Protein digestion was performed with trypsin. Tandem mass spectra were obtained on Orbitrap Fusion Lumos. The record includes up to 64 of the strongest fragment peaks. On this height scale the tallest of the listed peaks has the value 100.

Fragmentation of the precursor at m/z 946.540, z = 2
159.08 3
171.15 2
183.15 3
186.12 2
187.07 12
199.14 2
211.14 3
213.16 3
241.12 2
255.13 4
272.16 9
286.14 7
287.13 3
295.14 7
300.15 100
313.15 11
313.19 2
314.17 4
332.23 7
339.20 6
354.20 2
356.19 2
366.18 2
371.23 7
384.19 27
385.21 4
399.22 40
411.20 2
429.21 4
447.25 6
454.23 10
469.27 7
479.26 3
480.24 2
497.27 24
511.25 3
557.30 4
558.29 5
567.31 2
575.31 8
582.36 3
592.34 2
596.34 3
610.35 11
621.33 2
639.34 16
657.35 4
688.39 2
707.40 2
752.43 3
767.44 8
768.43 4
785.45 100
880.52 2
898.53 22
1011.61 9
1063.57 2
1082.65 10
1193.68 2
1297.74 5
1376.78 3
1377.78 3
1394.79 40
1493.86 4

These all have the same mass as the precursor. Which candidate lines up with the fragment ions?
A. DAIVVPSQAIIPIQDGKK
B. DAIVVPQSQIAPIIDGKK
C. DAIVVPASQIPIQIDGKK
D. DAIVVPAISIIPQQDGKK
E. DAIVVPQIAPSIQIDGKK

Answer: A
Ion matches (b and y): 14 for A, 9 for B, 11 for C, 9 for D and 9 for E.

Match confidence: 99%
Fragment assignments: a2 = 159.08; VV-CO internal = 171.15; IP-CO internal = 183.15; GK internal = 186.12; b2 = 187.07; VV internal = 199.14; IP internal = 211.14; IV internal = 213.16; a3 = 272.16; SQA internal = 287.13; PSQ-H2O internal = 295.14; b3 = 300.15; PSQ internal = 313.15; QAI internal = 313.19; y3 = 332.23; PIQ internal = 339.20; a4 = 371.23; PSQA internal = 384.19; b4 = 399.22; QDGK internal = 429.21; y4 = 447.25; PIQD internal = 454.23; PSQAI internal = 497.27; PIQDG internal = 511.25; y5-H2O = 557.30; y5-NH3 = 558.29; y5 = 575.31; PSQAII internal = 610.35; PIQDGK internal = 639.34; y6 = 688.39; y7-H2O = 767.44; y7 = 785.45; y8-H2O = 880.52; y8 = 898.53; y9 = 1011.61; y10 = 1082.65; y11-NH3 = 1193.68; y12 = 1297.74; y13-H2O = 1376.78; y13-NH3 = 1377.78; y13 = 1394.79; y14 = 1493.86